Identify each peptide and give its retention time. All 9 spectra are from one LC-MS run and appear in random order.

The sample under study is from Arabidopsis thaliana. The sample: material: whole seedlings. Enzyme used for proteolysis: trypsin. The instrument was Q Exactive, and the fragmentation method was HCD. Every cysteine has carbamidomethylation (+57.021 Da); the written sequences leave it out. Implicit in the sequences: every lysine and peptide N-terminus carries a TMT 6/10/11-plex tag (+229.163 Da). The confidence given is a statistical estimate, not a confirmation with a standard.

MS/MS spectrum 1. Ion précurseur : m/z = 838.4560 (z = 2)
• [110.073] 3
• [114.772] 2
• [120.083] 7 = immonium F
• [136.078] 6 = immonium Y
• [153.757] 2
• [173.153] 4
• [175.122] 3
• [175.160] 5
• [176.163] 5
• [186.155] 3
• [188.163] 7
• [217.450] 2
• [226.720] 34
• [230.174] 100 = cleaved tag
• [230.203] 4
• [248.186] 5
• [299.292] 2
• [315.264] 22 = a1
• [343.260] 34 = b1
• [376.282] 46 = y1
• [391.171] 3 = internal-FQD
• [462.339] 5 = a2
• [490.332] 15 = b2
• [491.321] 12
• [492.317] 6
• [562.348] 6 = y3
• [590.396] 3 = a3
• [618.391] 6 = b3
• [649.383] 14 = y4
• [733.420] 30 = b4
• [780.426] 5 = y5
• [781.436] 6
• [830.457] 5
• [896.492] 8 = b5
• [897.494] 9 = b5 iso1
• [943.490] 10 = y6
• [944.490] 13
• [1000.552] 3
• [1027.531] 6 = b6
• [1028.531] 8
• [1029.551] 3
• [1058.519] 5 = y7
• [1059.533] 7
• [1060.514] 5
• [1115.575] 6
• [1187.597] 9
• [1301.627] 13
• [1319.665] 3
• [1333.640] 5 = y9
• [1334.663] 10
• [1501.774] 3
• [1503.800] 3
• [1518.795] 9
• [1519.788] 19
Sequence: LFQDYMSADK
Certainty: very high, 99%
Other possibilities: none
Elution time: 32.4 minutes

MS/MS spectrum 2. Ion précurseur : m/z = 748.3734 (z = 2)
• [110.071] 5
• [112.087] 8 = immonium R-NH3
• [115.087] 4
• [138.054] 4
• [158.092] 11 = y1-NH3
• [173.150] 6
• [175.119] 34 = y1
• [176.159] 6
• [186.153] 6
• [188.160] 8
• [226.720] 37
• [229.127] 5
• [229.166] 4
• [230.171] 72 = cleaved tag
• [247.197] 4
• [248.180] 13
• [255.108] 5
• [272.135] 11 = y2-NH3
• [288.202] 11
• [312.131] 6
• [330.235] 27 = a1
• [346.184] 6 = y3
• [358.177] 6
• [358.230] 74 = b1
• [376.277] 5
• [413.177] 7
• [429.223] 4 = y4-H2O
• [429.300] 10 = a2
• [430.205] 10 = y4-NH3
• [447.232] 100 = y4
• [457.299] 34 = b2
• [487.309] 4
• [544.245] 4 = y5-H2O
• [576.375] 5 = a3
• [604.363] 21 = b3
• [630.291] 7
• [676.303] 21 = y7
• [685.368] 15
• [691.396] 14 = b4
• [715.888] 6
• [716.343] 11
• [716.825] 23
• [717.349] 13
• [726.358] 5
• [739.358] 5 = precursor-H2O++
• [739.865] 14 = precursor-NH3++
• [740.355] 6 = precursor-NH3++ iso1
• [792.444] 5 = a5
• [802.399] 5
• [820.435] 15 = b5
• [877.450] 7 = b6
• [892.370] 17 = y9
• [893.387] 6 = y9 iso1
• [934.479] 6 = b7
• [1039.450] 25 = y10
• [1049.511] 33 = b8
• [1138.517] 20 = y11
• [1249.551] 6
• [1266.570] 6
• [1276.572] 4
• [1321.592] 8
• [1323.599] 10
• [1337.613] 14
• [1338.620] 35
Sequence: QVFSEGGDTGNR
Certainty: high, 90%
Other possibilities: none
Elution time: 9.7 minutes

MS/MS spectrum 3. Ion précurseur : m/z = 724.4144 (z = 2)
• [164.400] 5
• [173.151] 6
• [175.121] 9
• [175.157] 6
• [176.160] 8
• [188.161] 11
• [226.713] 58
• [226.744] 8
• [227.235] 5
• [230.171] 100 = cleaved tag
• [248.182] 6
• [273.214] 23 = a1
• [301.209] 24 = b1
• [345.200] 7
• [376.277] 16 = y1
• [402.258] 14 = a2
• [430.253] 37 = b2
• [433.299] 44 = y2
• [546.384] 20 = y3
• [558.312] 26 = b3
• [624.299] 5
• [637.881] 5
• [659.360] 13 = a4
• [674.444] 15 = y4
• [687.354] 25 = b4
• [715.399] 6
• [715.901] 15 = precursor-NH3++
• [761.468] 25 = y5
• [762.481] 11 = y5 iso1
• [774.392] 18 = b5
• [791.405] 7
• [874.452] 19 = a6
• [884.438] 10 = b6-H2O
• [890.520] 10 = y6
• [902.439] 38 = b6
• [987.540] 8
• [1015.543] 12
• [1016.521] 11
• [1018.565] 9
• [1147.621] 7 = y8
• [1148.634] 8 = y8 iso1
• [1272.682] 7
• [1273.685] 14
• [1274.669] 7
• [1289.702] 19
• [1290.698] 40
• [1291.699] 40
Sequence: AEQESQIGK
Certainty: high, 90%
Other possibilities: none
Elution time: 8.9 minutes

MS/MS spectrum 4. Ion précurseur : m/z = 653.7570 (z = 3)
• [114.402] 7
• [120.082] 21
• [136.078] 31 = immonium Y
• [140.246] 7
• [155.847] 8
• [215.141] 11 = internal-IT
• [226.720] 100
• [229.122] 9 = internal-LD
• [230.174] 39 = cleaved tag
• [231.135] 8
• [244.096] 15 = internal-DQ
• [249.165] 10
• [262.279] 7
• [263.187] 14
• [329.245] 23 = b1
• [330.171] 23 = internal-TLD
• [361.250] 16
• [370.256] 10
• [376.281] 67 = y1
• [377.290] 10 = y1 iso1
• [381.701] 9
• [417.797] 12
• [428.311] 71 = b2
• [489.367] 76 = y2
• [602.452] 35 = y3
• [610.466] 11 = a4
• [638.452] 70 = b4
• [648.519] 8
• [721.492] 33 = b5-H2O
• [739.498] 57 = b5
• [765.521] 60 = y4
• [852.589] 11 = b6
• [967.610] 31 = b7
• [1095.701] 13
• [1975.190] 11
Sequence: VVPITLDQVYLLK
Certainty: very high, 99%
Other possibilities: none
Elution time: 51.9 minutes

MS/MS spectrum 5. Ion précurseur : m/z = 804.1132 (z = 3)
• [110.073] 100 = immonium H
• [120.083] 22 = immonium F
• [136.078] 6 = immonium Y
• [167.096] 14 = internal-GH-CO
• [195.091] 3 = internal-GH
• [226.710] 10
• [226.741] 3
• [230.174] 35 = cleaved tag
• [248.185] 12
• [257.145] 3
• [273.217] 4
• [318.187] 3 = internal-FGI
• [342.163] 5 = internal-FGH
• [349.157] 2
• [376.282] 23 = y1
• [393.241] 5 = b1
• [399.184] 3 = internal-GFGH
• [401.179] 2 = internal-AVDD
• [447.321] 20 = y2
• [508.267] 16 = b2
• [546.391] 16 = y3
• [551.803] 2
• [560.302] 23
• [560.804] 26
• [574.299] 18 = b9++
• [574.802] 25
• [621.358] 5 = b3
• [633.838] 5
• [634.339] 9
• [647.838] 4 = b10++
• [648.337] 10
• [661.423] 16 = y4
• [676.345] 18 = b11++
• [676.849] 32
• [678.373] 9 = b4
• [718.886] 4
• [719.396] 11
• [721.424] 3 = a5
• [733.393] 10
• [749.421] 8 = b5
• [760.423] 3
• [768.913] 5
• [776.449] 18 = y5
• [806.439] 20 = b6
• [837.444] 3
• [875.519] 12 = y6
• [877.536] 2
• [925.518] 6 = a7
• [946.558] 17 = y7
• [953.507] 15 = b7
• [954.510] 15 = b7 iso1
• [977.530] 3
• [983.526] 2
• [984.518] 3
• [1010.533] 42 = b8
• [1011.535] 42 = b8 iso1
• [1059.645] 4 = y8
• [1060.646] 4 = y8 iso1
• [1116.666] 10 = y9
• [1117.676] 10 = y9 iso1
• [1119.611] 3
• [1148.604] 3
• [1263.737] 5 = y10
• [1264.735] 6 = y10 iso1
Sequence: YDIGAGFGHFGIAVDDVAK
Certainty: very high, 99%
Other possibilities: none
Elution time: 38.5 minutes

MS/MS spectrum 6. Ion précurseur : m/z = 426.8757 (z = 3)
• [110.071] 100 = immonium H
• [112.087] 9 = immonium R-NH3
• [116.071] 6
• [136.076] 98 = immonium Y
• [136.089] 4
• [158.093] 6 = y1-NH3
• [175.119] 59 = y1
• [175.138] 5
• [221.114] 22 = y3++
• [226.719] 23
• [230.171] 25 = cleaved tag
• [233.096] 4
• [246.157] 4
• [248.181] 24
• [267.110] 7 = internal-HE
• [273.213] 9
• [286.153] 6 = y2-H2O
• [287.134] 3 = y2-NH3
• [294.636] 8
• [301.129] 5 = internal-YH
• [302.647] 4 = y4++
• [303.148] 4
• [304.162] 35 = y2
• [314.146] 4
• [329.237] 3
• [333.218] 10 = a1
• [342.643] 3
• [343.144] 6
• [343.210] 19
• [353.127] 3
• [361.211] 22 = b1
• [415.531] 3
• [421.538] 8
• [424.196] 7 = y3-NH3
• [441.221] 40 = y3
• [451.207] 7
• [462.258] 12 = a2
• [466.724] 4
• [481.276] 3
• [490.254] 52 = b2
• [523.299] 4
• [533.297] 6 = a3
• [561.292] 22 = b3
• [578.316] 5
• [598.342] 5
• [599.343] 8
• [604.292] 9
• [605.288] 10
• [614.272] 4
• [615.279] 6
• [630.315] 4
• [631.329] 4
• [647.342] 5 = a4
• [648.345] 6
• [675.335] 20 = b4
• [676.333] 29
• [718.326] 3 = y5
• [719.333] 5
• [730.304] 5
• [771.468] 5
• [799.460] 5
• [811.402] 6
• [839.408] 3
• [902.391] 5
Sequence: MEANYHER
Certainty: high, 90%
Other possibilities: none
Elution time: 5.9 minutes

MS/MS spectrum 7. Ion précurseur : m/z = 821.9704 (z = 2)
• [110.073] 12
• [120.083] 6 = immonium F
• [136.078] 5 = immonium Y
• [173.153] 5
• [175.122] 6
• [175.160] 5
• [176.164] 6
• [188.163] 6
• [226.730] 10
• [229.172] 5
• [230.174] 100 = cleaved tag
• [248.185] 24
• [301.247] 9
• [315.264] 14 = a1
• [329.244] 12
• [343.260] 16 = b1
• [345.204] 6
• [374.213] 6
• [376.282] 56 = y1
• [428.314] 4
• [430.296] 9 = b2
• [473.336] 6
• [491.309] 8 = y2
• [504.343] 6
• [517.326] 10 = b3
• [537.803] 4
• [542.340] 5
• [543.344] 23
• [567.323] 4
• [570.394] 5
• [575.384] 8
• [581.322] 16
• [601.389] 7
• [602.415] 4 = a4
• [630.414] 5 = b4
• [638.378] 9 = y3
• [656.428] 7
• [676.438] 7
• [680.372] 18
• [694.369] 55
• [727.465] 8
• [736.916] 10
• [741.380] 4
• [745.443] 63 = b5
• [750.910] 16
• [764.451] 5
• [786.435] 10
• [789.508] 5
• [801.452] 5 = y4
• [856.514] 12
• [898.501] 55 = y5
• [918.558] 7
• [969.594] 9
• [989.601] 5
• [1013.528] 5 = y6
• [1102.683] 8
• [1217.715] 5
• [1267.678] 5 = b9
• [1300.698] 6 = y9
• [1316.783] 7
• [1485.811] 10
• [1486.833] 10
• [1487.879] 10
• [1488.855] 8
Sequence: LSSLDPYFDK
Certainty: very high, 99%
Other possibilities: none
Elution time: 36.4 minutes

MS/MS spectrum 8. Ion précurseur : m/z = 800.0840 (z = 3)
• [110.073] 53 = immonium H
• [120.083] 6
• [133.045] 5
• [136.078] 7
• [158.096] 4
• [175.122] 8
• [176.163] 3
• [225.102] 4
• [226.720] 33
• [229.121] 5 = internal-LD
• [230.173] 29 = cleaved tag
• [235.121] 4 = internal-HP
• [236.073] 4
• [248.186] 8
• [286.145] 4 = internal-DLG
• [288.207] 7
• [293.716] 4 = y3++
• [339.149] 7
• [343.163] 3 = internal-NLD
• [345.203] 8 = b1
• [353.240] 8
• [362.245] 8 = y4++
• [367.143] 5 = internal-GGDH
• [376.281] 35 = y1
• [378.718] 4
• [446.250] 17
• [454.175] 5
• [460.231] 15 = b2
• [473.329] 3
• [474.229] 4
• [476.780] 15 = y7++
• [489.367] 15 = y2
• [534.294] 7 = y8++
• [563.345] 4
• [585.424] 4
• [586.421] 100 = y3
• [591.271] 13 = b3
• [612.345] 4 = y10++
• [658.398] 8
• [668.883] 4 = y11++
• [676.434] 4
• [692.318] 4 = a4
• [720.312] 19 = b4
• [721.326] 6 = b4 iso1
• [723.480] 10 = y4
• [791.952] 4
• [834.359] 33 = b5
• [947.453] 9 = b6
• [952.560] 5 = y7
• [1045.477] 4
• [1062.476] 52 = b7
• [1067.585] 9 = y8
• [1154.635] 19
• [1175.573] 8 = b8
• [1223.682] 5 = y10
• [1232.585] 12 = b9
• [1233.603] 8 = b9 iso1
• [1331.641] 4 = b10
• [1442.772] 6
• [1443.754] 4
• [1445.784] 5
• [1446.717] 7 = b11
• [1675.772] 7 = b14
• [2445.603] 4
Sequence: DDMENLDLGVDGGDHPLK
Certainty: very high, 99%
Other possibilities: none
Elution time: 27.7 minutes

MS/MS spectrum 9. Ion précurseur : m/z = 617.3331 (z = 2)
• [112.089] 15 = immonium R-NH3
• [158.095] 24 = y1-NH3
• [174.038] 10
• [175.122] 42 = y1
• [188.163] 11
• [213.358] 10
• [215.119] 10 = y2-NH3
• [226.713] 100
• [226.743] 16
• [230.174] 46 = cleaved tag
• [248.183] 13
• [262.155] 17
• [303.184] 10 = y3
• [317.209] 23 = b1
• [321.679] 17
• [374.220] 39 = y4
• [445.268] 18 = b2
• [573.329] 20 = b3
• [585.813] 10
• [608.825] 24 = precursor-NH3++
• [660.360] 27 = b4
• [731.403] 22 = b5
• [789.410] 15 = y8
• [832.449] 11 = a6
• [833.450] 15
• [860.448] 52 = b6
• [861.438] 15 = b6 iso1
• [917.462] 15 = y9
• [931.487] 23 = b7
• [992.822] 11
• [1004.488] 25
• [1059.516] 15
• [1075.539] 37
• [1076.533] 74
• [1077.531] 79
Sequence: SQQSAEAAGR
Certainty: very high, 99%
Other possibilities: none
Elution time: 4.3 minutes